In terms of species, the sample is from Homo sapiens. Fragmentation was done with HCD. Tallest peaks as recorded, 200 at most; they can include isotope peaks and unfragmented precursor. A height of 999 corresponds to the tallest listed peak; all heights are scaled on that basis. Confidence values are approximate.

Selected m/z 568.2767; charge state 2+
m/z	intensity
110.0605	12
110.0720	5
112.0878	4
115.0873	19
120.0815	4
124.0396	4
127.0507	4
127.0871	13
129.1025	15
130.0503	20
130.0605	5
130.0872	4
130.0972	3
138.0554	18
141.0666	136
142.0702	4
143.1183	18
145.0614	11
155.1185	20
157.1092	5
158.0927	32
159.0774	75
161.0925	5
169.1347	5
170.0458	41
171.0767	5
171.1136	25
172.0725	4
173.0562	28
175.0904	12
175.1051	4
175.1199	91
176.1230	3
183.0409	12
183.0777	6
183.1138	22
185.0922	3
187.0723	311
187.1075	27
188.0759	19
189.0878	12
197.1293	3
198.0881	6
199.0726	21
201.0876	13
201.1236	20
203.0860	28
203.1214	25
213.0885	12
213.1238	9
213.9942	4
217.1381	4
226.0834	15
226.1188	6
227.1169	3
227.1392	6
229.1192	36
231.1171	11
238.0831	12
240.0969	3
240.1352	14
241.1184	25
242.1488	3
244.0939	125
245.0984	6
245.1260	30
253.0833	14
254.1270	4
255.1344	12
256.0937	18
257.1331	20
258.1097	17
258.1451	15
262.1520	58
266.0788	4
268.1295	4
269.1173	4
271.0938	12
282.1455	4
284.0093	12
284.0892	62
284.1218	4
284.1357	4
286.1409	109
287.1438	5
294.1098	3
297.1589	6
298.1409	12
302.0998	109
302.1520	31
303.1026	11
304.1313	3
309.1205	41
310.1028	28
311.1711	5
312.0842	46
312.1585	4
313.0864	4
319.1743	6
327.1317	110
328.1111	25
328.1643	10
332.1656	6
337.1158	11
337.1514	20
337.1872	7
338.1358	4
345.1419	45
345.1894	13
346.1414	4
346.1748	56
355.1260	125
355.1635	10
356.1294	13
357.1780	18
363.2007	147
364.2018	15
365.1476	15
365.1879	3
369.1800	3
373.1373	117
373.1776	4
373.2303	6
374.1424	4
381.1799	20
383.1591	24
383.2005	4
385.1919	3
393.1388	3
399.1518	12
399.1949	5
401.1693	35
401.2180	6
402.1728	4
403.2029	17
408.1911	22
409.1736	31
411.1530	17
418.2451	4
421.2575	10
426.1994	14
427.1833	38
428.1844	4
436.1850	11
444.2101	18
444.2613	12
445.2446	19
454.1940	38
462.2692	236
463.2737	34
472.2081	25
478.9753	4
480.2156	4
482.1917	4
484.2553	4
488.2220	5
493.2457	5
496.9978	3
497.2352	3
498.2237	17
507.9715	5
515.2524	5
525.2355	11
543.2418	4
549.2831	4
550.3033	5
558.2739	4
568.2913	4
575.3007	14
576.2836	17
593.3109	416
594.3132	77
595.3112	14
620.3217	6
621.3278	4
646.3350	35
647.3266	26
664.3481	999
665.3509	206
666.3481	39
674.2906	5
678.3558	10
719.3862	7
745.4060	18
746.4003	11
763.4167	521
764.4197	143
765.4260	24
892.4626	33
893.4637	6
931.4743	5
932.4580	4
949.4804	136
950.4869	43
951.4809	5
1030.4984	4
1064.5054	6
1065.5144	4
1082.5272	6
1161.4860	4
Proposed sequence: ADGEVAMVTSR (very strong)
Matched intensity: 79%; Bond coverage: 10 of 10; Species: Homo sapiens; Precursor neutral mass: 1134.539 Da
Annotated peaks:
ion	m/z
immonium R-NH3	112.0878
internal VA-CO	143.1183
internal DG-CO	145.0614
y1-H2O	157.1092
y1-NH3	158.0927
a2	159.0774
internal TS-CO	161.0925
internal TS-H2O	171.0767
internal VA	171.1136
internal DG	173.0562
internal AM-CO	175.0904
y1	175.1199
y1 iso1	176.1230
internal VT-H2O	183.1138
b2	187.0723
b2 iso1	188.0759
internal TS	189.0878
internal VT	201.1236
internal AM	203.0860
internal MV-CO	203.1214
b3-H2O	226.0834
internal EV	229.1192
internal MV	231.1171
b3	244.0939
b3 iso1	245.0984
y2-NH3	245.1260
y2	262.1520
internal GEV-H2O	268.1295
internal DGE-H2O	284.0892
internal GEV	286.1409
internal GEV iso1	287.1438
y5^2	297.1589
internal DGE	302.0998
internal VAM	302.1520
internal DGE iso1	303.1026
internal MVT	332.1656
a4	345.1419
y3-H2O	345.1894
y3-NH3	346.1748
b4-H2O	355.1260
b4-H2O iso1	356.1294
internal GEVA	357.1780
y3	363.2007
y3 iso1	364.2018
b4	373.1373
b4 iso1	374.1424
internal DGEV	401.1693
internal DGEV iso1	402.1728
internal AMVT	403.2029
a5	444.2101
y4-H2O	444.2613
y4-NH3	445.2446
b5-H2O	454.1940
y4	462.2692
y4 iso1	463.2737
b5	472.2081
a6	515.2524
b6-H2O	525.2355
b6	543.2418
y5-H2O	575.3007
y5-NH3	576.2836
y5	593.3109
y5 iso1	594.3132
y5 iso2	595.3112
y6-H2O	646.3350
y6-NH3	647.3266
y6	664.3481
y6 iso1	665.3509
y6 iso2	666.3481
b7	674.2906
y7-H2O	745.4060
y7	763.4167
y7 iso1	764.4197
y7 iso2	765.4260
y8	892.4626
y8 iso1	893.4637
y9-H2O	931.4743
y9-NH3	932.4580
y9	949.4804
y9 iso1	950.4869
y10	1064.5054
y10 iso1	1065.5144